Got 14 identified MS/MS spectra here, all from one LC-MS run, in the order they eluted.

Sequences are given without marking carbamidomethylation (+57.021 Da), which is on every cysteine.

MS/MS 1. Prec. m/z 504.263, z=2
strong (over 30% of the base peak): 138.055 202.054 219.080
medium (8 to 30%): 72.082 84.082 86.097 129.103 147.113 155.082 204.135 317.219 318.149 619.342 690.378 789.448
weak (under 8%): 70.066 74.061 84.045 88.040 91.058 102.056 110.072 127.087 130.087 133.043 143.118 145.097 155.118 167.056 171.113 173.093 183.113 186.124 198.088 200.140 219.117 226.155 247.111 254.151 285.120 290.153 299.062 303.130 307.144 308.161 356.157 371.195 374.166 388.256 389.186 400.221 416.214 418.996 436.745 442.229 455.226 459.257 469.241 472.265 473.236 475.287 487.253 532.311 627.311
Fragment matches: {"y1+": 147.11, "y2+": 204.14, "y3+": 317.22, "y4+": 388.26, "y5+": 475.29, "y6+": 532.31, "y7+": 619.34, "y8+": 690.38, "y9+": 789.45, "b2+": 219.08, "b3+": 318.15, "b4+": 389.19, "y1-H2O+": 129.10, "y1-NH3+": 130.09, "y2-H2O+": 186.12, "b2-CH4SO+": 155.08, "b3-CH4SO+": 254.15, "b6-CH4SO+": 469.24, "b8-CH4SO+": 627.31, "a3+": 290.15, "prec-CH4SO++": 472.27, "int. VA-CO": 143.12, "int. VA": 171.11, "int. M[+15.9949]V-CO": 219.12, "int. M[+15.9949]V": 247.11, "int. ASGS": 303.13, "imm V": 72.08, "imm K-NH3": 84.08, "imm L/I": 86.10}
Best candidate: AM[+15.9949]VASGSALGK
Match probability: 0.99

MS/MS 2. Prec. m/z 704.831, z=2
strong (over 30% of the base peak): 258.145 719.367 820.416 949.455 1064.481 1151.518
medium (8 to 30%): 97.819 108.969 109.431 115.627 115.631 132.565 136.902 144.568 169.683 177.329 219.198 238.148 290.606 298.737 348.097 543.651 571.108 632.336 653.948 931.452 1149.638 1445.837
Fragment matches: {"y5+": 632.34, "y6+": 719.37, "y7+": 820.42, "y8+": 949.46, "y9+": 1064.48, "y10+": 1151.52, "b3+": 258.15, "y8-H2O+": 931.45}
Best candidate: SGLSDETSEQVTR
Match probability: 0.99

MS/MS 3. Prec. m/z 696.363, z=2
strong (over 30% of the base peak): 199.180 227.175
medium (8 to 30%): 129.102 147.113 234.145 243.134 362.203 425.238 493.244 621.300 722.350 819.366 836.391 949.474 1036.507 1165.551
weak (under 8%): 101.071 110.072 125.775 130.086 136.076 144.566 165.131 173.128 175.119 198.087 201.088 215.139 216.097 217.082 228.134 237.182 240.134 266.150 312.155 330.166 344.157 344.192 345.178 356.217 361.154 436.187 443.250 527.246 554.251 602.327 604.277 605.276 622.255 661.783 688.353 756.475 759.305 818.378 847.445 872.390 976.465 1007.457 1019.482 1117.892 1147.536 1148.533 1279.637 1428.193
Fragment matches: {"y1+": 147.11, "y2+": 234.15, "y3+": 362.20, "y4+": 493.24, "y5+": 621.30, "y6+": 722.35, "y7+": 836.39, "y8+": 949.47, "y9+": 1036.51, "y10+": 1165.55, "b2+": 227.18, "b3+": 356.22, "b4+": 443.25, "y1-H2O+": 129.10, "y1-NH3+": 130.09, "y3-H2O+": 344.19, "y3-NH3+": 345.18, "y5-NH3+": 604.28, "y7-H2O+": 818.38, "y7-NH3+": 819.37, "y9-NH3+": 1019.48, "y10-H2O+": 1147.54, "y10-NH3+": 1148.53, "b4-H2O+": 425.24, "a2+": 199.18, "int. NT-H2O": 198.09, "int. IE-CO": 215.14, "int. NT": 216.10, "int. ES": 217.08, "int. IN": 228.13, "int. IE": 243.13, "int. IES-H2O": 312.16, "int. IES": 330.17, "int. NTQ": 344.16, "int. TQM": 361.15, "imm Q": 101.07}
Best candidate: IIESINTQMQSK
Match probability: 0.99

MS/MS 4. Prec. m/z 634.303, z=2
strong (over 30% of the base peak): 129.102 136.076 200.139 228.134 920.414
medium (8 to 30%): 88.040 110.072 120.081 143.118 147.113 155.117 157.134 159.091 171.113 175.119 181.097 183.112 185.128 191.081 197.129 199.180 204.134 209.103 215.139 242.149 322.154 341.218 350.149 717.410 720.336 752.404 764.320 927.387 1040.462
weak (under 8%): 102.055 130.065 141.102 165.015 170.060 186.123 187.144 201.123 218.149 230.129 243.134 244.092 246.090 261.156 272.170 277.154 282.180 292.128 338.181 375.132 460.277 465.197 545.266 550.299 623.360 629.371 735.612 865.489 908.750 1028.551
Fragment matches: {"y1+": 147.11, "y2+": 261.16, "y6+": 764.32, "y7+": 927.39, "y8+": 1040.46, "b2+": 228.13, "b3+": 341.22, "y1-H2O+": 129.10, "a2+": 200.14, "int. ENM": 375.13, "imm E": 102.06, "imm Y": 136.08}
Best candidate: NLIYENMENK
Match probability: 0.99

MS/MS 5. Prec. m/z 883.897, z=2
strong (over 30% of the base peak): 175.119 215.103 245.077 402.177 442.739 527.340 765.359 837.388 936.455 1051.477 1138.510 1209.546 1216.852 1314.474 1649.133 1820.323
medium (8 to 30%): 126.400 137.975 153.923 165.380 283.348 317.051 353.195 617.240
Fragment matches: {"y1+": 175.12, "y7+": 837.39, "y8+": 936.46, "y9+": 1051.48, "y10+": 1138.51, "y11+": 1209.55, "b2+": 215.10, "int. DE": 245.08, "int. CQI": 402.18}
Best candidate: VDVDEASDVSSSCQIR
Match probability: 0.90

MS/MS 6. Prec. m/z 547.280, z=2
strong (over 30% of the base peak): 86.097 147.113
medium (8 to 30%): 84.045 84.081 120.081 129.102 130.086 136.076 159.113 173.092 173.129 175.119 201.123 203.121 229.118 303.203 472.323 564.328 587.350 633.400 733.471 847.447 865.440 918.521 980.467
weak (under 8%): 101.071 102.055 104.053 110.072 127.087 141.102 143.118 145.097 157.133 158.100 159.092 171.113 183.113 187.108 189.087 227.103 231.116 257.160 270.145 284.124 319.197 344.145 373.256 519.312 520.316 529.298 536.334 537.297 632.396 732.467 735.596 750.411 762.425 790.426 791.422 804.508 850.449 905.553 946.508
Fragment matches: {"y1+": 175.12, "y3+": 373.26, "y4+": 472.32, "y5+": 587.35, "y6+": 750.41, "y7+": 865.44, "y8+": 980.47, "b2+": 229.12, "b3+": 344.15, "y2-NH3+": 257.16, "a2+": 201.12, "imm L/I": 86.10, "imm Y": 136.08}
Best candidate: IDDYDVVVR
Match probability: 0.99
Likely also present: RFLFPEGVK [z=2] - y1+ 147.11, y3+ 303.20, y5+ 529.30, b4+ 564.33, b6+ 790.43, b7+ 847.45, b8+ 946.51

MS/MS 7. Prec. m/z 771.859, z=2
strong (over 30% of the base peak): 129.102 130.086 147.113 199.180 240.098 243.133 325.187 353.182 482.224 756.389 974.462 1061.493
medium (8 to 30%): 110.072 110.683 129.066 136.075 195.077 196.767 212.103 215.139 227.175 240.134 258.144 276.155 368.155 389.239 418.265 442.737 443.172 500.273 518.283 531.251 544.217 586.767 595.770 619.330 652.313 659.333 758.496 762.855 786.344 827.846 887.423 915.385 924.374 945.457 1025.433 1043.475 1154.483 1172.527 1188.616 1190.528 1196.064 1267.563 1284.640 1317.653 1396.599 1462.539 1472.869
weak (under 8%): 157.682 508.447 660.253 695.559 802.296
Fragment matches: {"y1+": 147.11, "y2+": 276.16, "y3+": 389.24, "y4+": 518.28, "y5+": 619.33, "y6+": 756.39, "y7+": 887.42, "y8+": 974.46, "y9+": 1061.49, "y9++": 531.25, "y10+": 1190.53, "y10++": 595.77, "y11++": 652.31, "b2+": 240.10, "b3+": 353.18, "b4+": 482.22, "b9+": 1025.43, "b10+": 1154.48, "b11+": 1267.56, "b12+": 1396.60, "y1-H2O+": 129.10, "y1-NH3+": 130.09, "y2-H2O+": 258.14, "y4-H2O+": 500.27, "y9-H2O+": 1043.48, "y10-H2O+": 1172.53, "y10-H2O++": 586.77, "a2+": 212.10, "a3+": 325.19, "prec-H2O++": 762.86, "int. LE-CO": 215.14, "int. LE": 243.13, "int. HTE": 368.16, "int. SSMH": 443.17, "imm H": 110.07}
Best candidate: [-17.0265]-QQLESSMHTELEK
Match probability: 0.99

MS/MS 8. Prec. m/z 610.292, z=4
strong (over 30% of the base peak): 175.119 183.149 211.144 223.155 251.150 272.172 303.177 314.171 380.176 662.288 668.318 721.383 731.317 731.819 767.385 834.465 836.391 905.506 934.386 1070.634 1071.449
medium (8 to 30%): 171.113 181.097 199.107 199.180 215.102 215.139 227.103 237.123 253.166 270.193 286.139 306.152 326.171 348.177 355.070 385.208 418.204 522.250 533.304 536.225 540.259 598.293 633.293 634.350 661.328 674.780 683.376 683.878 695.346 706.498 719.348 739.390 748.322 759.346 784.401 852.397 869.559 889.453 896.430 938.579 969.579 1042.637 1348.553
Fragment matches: {"y1+": 175.12, "y3+": 418.20, "y5+": 633.29, "y6+": 748.32, "y8+": 934.39, "y9+": 1071.45, "y9++": 536.23, "y12+": 1348.55, "y12++": 674.78, "y13++": 731.32, "y15++": 836.39, "b2+": 251.15, "b5+": 540.26, "b6++": 306.15, "b7+": 668.32, "b8+": 767.39, "b5-H2O+": 522.25, "a2+": 223.16, "a8+": 739.39, "y13++ 13C": 731.82}
Best candidate: HIMSAAGVPIIGGYHGEDQSNER
Match probability: 0.99

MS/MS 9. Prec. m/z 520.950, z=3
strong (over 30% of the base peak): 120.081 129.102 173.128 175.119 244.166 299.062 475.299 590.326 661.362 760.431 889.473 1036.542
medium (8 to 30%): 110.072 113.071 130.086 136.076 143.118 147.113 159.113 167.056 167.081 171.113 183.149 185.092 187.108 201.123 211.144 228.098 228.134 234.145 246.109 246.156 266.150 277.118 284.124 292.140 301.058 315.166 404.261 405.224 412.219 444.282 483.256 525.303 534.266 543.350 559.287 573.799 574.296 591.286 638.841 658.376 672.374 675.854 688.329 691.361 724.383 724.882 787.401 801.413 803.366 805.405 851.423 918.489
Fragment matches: {"y1+": 175.12, "y3+": 404.26, "y4+": 475.30, "y5+": 590.33, "y6+": 661.36, "y7+": 760.43, "y8+": 889.47, "y9+": 1036.54, "y12++": 675.85, "y13++": 724.38, "y13+++": 483.26, "b2+": 211.14, "b5+": 525.30, "b6+": 672.37, "b7+": 801.41, "y10-H2O++": 573.80, "y10-NH3++": 574.30, "a2+": 183.15, "int. VA-CO": 143.12, "int. SV-CO": 159.11, "int. PS-H2O": 167.08, "int. VA": 171.11, "int. PS": 185.09, "int. SV": 187.11, "int. VQ": 228.13, "int. FE": 277.12, "int. SVQ": 315.17, "int. PSVQ": 412.22, "int. PSVQF": 559.29, "int. PSVQFE": 688.33, "imm F": 120.08, "y13++ 13C": 724.88}
Best candidate: LPSVQFEVADATKR
Match probability: 0.99

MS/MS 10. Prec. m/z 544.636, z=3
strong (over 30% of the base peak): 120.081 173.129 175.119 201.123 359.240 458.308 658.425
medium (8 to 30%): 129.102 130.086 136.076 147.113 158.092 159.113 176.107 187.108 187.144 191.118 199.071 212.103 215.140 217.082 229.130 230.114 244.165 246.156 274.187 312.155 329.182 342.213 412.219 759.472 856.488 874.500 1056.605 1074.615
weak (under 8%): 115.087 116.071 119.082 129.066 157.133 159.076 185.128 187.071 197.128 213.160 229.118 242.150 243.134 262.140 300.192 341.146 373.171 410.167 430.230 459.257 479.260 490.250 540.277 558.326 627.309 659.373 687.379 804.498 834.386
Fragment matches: {"y1+": 175.12, "y2+": 246.16, "y3+": 359.24, "y4+": 458.31, "y6+": 658.43, "y7+": 759.47, "y8+": 874.50, "y10+": 1074.62, "b2+": 201.12, "b3+": 329.18, "b4+": 430.23, "y1-NH3+": 158.09, "y2-NH3+": 229.13, "y3-NH3+": 342.21, "y8-H2O+": 856.49, "y10-H2O+": 1056.61, "b3-NH3+": 312.16, "b4-H2O+": 412.22, "b5-H2O+": 540.28, "b6-H2O+": 627.31, "a2+": 173.13, "int. LA-CO": 157.13, "int. SV-CO": 159.11, "int. LA": 185.13, "int. SV": 187.11, "int. TL-CO": 187.14, "int. TL-H2O": 197.13, "int. DT-H2O": 199.07, "int. QT-H2O": 212.10, "int. VL": 213.16, "int. TL": 215.14, "int. DT": 217.08, "int. LD": 229.12, "int. QT": 230.11, "int. LQ": 242.15, "int. LSV": 300.19}
Best candidate: SLQTQSLDTLSVLAR
Match probability: 0.99

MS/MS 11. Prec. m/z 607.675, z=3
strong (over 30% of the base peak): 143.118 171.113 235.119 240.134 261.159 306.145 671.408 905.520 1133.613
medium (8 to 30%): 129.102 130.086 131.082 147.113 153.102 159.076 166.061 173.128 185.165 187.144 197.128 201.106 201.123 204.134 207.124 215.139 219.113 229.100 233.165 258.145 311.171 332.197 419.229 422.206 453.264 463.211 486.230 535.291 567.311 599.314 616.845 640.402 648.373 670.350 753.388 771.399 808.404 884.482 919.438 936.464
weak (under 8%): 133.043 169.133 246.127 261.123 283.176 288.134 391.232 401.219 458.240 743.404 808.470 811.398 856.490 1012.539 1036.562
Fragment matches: {"y1+": 147.11, "y2+": 204.13, "y7+": 671.41, "y8+": 808.47, "y9+": 905.52, "y9++": 453.26, "y10+": 1036.56, "y11+": 1133.61, "y11++": 567.31, "y12++": 616.85, "b2+": 171.11, "b3+": 258.15, "y1-H2O+": 129.10, "y1-NH3+": 130.09, "b2-H2O+": 153.10, "b3-H2O+": 240.13, "b4-H2O+": 311.17, "b5-H2O+": 458.24, "a2+": 143.12, "int. SA-CO": 131.08, "int. SA": 159.08, "int. VP-CO": 169.13, "int. IS-CO": 173.13, "int. VP": 197.13, "int. PM-CO": 201.11, "int. IS": 201.12, "int. PH-CO": 207.12, "int. AF": 219.11, "int. PM": 229.10, "int. FL-CO": 233.17, "int. PH": 235.12, "int. FL": 261.16, "int. SAF-H2O": 288.13, "int. SAF": 306.15, "int. AFL": 332.20, "int. ISAF": 419.23, "int. PMPH": 463.21}
Best candidate: GISAFLVPMPHPGLSLGK
Match probability: 0.99

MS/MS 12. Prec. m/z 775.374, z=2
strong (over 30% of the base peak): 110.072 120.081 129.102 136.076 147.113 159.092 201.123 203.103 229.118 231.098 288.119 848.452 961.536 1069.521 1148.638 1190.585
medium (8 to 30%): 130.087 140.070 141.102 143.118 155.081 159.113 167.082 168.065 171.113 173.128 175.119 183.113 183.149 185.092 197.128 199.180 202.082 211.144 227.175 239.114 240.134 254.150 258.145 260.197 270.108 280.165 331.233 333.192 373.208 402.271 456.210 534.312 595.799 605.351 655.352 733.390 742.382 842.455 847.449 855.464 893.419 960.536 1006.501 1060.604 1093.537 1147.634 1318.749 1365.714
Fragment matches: {"y1+": 147.11, "y2+": 333.19, "y6+": 733.39, "y7+": 893.42, "y8+": 1006.50, "y9+": 1093.54, "y10+": 1190.59, "y10++": 595.80, "b2+": 229.12, "y1-H2O+": 129.10, "y1-NH3+": 130.09, "a2+": 201.12, "int. SAE-H2O": 270.11, "int. SAE": 288.12, "imm W": 159.09}
Best candidate: LDMPSLCSAELWK
Match probability: 0.99

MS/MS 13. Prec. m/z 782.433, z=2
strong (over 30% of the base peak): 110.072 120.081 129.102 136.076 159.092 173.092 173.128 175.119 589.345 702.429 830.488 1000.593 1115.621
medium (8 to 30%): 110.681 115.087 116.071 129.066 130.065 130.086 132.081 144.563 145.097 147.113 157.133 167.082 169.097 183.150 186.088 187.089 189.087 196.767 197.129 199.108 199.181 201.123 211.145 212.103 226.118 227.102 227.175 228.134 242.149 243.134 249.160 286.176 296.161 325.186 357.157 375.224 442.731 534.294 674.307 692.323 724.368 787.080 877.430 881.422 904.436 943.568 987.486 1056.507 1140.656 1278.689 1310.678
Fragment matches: {"y1+": 175.12, "y5+": 589.35, "y6+": 702.43, "y7+": 830.49, "y8+": 943.57, "y9+": 1000.59, "y10+": 1115.62, "y11+": 1278.69, "b2+": 173.09, "b3+": 286.18, "a2+": 145.10, "int. PA": 169.10, "int. LP-CO": 183.15, "int. LP": 211.15, "int. IQ": 242.15, "imm F": 120.08, "imm Y": 136.08}
Best candidate: TALYDGIQLPAVFR
Match probability: 0.99

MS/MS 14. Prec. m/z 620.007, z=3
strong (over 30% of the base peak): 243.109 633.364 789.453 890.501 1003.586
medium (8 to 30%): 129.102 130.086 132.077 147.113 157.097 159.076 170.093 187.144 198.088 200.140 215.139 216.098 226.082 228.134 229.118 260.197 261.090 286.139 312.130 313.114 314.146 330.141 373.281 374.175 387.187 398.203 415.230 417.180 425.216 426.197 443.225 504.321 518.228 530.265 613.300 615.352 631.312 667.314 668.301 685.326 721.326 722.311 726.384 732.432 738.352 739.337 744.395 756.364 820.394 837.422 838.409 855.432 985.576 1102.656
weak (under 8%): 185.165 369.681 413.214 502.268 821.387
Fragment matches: {"y1+": 147.11, "y2+": 260.20, "y3+": 373.28, "y3++": 187.14, "y4+": 504.32, "y5+": 633.36, "y6+": 732.43, "y7+": 789.45, "y8+": 890.50, "y9+": 1003.59, "y10+": 1102.66, "b3+": 216.10, "b4+": 330.14, "b5+": 443.23, "b7+": 685.33, "b8+": 756.36, "b9+": 855.43, "y1-H2O+": 129.10, "y1-NH3+": 130.09, "y5-H2O+": 615.35, "y9-H2O+": 985.58, "b3-H2O+": 198.09, "b4-H2O+": 312.13, "b4-NH3+": 313.11, "b5-H2O+": 425.22, "b5-NH3+": 426.20, "b7-H2O+": 667.31, "b7-NH3+": 668.30, "b8-H2O+": 738.35, "b8-NH3+": 739.34, "b9-H2O+": 837.42, "b9-NH3+": 838.41, "a5+": 415.23, "int. GV": 157.10, "int. GT": 159.08, "int. NI-CO": 200.14, "int. LT": 215.14, "int. NI": 228.13, "int. VE": 229.12, "int. NQ": 243.11, "int. EM": 261.09, "int. GVE": 286.14, "int. NQA": 314.15, "int. EML": 374.18, "int. TGVE": 387.19, "int. NQAV": 413.21, "int. GVEM": 417.18}
Best candidate: GGTNINQAVLTGVEMLLK
Match probability: 0.99

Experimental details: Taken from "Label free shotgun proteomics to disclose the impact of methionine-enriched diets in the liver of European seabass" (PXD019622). Species of origin: Dicentrarchus labrax. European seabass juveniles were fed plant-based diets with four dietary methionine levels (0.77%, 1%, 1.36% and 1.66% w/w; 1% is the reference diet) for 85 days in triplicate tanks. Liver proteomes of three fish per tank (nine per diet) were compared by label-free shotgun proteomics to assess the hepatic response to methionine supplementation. Recorded for this sample: material: liver; time: 85 days of feeding. Cleaved with trypsin. Measurements were performed with Q Exactive as the instrument.